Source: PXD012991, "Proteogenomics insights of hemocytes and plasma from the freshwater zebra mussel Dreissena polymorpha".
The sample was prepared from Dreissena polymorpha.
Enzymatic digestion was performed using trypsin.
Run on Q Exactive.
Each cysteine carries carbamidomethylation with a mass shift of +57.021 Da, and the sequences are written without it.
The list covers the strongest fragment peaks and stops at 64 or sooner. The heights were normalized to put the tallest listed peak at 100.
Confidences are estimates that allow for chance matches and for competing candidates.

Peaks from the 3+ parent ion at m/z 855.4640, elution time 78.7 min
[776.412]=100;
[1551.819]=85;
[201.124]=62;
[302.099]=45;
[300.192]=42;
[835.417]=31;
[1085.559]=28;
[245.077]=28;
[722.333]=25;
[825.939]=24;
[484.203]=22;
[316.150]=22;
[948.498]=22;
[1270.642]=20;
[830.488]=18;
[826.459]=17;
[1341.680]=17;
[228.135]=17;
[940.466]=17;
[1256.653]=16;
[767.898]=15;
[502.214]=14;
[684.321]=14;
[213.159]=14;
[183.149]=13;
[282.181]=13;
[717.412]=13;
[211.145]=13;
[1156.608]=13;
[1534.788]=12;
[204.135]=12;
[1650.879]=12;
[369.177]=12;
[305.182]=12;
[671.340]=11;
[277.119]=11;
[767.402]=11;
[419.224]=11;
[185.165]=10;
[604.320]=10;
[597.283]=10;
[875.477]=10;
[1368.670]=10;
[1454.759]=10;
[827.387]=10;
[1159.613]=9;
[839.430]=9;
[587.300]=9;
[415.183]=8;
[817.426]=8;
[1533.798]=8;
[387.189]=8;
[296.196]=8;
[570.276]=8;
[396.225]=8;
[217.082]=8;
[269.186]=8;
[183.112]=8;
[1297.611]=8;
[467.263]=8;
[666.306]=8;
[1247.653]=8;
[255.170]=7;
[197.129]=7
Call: SLDEGLSIVVPLANAHLISSENTGK, probability 90%
Molecular formula: C111H186N30O39 | Mass error: +8.1 ppm | Backbone bonds with an ion: 17 of 24 | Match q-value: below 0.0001 | From protein: Transmembrane protein 43 (DPMN_121041, A0A9D4JT86) | Measured neutral mass: 2563.370 Da
Assignments: 776.412 y15²⁺, 1551.819 y15, 201.124 b2, 302.099 int(DEG), 300.192 int(SIV), 835.417 y8, 1085.559 y10, 245.077 int(DE), 722.333 y7, 825.939 y16²⁺, 484.203 b5-H2O, 316.150 b3, 948.498 y9, 1270.642 y12, 1341.680 y13, 767.898 y15-NH3²⁺, 502.214 b5, 684.321 b7-H2O, 213.159 int(IV), 183.149 int(PL-CO), 282.181 int(PLA), 211.145 int(PL), 1156.608 y11, 1534.788 y15-NH3, 204.135 y2, 1650.879 y16, 305.182 y3, 671.340 y13²⁺, 767.402 y15-H2O²⁺, 419.224 y4, 185.165 int(IV-CO), 604.320 int(PLANAH), 597.283 b6-H2O, 875.477 y17²⁺, 1454.759 y14, 415.183 int(LDEG), 817.426 y16-NH3²⁺, 1533.798 y15-H2O, 387.189 int(EGLS), 296.196 int(VVP), 396.225 int(PLAN), 217.082 int(SE), 183.112 b2-H2O, 467.263 int(PLANA), 197.129 int(VP)